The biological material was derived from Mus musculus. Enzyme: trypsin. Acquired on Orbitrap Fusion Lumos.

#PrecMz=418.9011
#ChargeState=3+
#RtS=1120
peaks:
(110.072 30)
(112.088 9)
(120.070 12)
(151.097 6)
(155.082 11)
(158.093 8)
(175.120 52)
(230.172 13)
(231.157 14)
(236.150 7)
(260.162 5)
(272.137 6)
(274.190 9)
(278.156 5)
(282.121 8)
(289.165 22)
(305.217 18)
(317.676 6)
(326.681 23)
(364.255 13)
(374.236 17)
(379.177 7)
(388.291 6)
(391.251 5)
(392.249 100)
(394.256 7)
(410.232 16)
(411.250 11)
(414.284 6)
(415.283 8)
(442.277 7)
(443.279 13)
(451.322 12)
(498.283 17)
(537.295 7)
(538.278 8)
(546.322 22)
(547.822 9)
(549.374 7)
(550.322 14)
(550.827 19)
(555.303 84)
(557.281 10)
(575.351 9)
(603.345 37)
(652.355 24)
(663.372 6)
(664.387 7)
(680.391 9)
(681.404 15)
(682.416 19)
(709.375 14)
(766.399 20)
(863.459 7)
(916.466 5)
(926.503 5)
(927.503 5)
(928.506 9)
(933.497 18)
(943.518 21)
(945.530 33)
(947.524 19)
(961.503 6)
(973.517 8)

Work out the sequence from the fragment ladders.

The precursor ion at m/z 418.9011 carries charge 3+, so its neutral mass is 1253.681 Da.

y series, read from the C-terminus, starting from water plus a proton (19.018):
y1 175.120: +156.102 = R
y2 274.190: +99.070 = V
y3 411.250: +137.060 = H
y4 498.283: +87.033 = S
y5 555.303: +57.020 = G
y6 652.355: +97.052 = P
y7 709.375: +57.020 = G
y8 766.399: +57.024 = G
y9 863.459: +97.060 = P
Gap between the last y ion and the whole peptide (MH+): 391.23 = S with the terminal +304.21

b ions read from the N-terminal end; the starting point is a proton (1.007):
b1 392.249: +391.242 = S with the terminal +304.21
b3 546.322: +154.073 = a mass that would fit G + P
b4 603.345: +57.023 = G

Result: (tmtpro)-SPGGPGSHVR, 1253.680 Da (calculated).

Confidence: near certain, 99%
Fragment matches: 175.120 (y1); 274.190 (y2); 411.250 (y3); 498.283 (y4); 555.303 (y5); 278.156 (y5(2+)); 652.355 (y6); 326.681 (y6(2+)); 709.375 (y7); 766.399 (y8); 863.459 (y9); 392.249 (b1); 546.322 (b3); 603.345 (b4); 158.093 (y1-NH3); 537.295 (y5-H2O); 538.278 (y5-NH3); 317.676 (y6-H2O(2+)); 364.255 (a1); 575.351 (a4); 155.082 (int. PG); 282.121 (int. GSH); 379.177 (int. PGSH); 110.072 (imm. H); 112.088 (imm. R-NH3); 305.217 (intact tag)